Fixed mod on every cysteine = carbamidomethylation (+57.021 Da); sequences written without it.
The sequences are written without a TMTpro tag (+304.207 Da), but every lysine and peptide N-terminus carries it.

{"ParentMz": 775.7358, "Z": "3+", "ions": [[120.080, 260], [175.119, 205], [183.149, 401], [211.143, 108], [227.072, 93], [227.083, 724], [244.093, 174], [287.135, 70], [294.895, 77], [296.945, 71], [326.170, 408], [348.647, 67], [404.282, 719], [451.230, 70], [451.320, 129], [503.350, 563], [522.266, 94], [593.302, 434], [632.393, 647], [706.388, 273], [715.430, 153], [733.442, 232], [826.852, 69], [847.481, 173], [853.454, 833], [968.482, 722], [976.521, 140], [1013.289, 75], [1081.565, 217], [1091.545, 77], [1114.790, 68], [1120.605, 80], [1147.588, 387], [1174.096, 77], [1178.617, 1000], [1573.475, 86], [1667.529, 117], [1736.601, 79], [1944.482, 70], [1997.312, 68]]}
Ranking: {"VVETNEGNPLDFIAAFER": "90%"}
Modified residues: only the fixed ones
Calculated mass: 2324.1973 Da
Explained intensity: 80%
Cleavages seen: 15 of 17
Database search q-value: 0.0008
Residues whose order the peaks leave open: G7-N8, F16-E17
Peak assignments: 1178.617 [y10], 853.454 [y7], 968.482 [y8], 404.282 [b1], 632.393 [b3], 503.350 [b2], 593.302 [y5], 326.170 [internal PLD], 183.149 [internal PL-CO], 1147.588 [b8], 706.388 [y6], 120.080 [imm. F], 733.442 [b4], 1081.565 [y9], 175.119 [y1], 244.093 [internal NE], 847.481 [b5], 715.430 [b4-H2O], 976.521 [b6], 211.143 [internal PL], 522.266 [y4], 287.135 [y2-NH3], 451.230 [y3]

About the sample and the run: The proteins were cleaved with trypsin. The mass spectrometer used for acquisition was Orbitrap Exploris 480. The peak lists were processed by MaxQuant, which moves fragments of known charge to their 1+ m/z.